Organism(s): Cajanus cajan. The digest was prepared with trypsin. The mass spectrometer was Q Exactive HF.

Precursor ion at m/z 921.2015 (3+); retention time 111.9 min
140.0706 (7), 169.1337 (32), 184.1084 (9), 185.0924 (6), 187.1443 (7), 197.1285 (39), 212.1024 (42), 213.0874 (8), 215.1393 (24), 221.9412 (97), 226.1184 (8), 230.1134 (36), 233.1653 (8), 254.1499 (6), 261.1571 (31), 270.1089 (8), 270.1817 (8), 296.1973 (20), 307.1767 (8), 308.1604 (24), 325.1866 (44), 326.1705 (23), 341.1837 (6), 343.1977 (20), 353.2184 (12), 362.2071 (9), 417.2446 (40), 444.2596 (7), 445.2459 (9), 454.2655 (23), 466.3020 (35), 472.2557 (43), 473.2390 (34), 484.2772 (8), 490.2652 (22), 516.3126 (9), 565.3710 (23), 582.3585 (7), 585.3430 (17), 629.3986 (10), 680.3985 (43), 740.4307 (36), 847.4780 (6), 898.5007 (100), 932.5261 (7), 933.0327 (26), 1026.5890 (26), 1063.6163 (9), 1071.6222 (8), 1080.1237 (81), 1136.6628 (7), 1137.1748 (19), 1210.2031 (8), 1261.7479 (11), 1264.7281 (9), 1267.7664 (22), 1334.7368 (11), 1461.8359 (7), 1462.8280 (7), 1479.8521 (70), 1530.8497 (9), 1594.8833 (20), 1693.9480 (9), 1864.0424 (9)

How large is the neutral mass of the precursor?
Neutral mass: 2760.583 Da; formula: (m/z − 1.00728) × 3.

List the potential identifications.
1. QTIFLPVVGLVDPDKLKPGDLVGVNK (confidence 99%)

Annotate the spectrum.
mz,ion
169.1337,int(PV-CO)
187.1443,int(TI-CO)
197.1285,int(PV)
212.1024,b2-H2O+
213.0874,b2-NH3+
215.1393,int(TI)
230.1134,b2+
261.1571,y2+
270.1089,int(PGD)
270.1817,int(VGL)
296.1973,int(PVV)
325.1866,b3-H2O+
326.1705,b3-NH3+
341.1837,int(PDK)
343.1977,b3+
353.2184,int(PVVG)
362.2071,int(TIF)
417.2446,y4+
454.2655,int(PDKL)
466.3020,int(PVVGL)
472.2557,b4-H2O+
473.2390,b4-NH3+
490.2652,b4+
516.3126,y5+
565.3710,int(PVVGLV)
582.3585,int(PDKLK)
585.3430,b5-H2O+
629.3986,y6+
740.4307,y14++
847.4780,y16++
898.5007,y9+
932.5261,y18++
1026.5890,y10+
1071.6222,y21-NH3++
1080.1237,y21++
1136.6628,y22++
1210.2031,y23++
1264.7281,b12-H2O+
1267.7664,y12+
1461.8359,y14-H2O+
1462.8280,y14-NH3+
1479.8521,y14+
1594.8833,y15+
1693.9480,y16+
1864.0424,y18+

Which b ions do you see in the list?
b2, b3 and b4.

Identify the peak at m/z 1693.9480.
The peak at m/z 1693.9480 comes from y16+, that is, the last 16 residues (VDPDKLKPGDLVGVNK), charge 1+.